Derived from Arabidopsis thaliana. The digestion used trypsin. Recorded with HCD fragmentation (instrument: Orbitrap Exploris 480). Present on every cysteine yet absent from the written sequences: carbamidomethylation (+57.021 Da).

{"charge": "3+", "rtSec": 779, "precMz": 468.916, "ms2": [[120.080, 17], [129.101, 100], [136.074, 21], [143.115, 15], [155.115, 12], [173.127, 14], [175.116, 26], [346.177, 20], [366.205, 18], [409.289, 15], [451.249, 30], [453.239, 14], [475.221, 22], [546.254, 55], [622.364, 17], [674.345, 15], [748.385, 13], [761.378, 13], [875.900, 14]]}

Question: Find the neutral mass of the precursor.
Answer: The m/z less the proton mass (1.00728), all multiplied by 3, is 1403.726 Da.

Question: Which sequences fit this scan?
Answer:
  NYRIPSKAEGNR (confidence 99%)

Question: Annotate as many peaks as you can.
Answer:
imm(Y)	136.074
y(1)	175.116
y(3)	346.177
y(4)	475.221
y(5)	546.254
y(6)	674.345
y(7)	761.378